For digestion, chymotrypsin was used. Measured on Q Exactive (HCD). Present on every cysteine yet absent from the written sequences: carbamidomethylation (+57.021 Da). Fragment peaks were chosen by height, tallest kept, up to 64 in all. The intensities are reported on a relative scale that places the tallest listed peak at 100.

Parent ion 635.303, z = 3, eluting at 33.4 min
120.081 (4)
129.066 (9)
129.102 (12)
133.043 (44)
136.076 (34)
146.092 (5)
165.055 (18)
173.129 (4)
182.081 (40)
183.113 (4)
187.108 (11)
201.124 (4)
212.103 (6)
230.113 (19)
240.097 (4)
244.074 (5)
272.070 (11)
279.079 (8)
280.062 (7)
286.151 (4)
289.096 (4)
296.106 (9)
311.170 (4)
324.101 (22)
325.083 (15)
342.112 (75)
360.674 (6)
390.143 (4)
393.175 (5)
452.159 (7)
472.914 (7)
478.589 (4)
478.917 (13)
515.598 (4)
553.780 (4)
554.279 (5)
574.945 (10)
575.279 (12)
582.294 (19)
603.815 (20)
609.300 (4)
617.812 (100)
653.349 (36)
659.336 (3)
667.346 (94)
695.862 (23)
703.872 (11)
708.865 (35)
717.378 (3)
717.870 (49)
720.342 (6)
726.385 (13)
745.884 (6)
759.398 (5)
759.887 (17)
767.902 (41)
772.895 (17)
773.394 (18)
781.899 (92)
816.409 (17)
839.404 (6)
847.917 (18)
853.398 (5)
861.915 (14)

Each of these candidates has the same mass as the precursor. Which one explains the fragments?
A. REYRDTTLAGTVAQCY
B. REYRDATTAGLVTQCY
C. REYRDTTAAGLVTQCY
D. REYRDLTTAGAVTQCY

Pick D, REYRDLTTAGAVTQCY. b and y ion matches: 10 for A, 10 for B, 10 for C and 12 for D.

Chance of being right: 99%
Annotated peaks: 182.081 -> y1; 342.112 -> y2; 286.151 -> b2; 720.342 -> b5; 360.674 -> b5++; 553.780 -> b9++; 582.294 -> b10++; 617.812 -> b11++; 667.346 -> b12++; 717.870 -> b13++; 781.899 -> b14++; 861.915 -> b15++; 324.101 -> y2-H2O; 452.159 -> y3-H2O; 609.300 -> b11-NH3++; 708.865 -> b13-H2O++; 772.895 -> b14-H2O++; 853.398 -> b15-NH3++; 129.066 -> int(AG); 173.129 -> int(VT-CO); 183.113 -> int(VT-H2O); 201.124 -> int(VT); 212.103 -> int(TQ-H2O); 230.113 -> int(TQ); 289.096 -> int(QC); 390.143 -> int(TQC); 133.043 -> imm(C(cam)); 136.076 -> imm(Y); 554.279 -> b9++ 13C; 773.394 -> b14-H2O++ 13C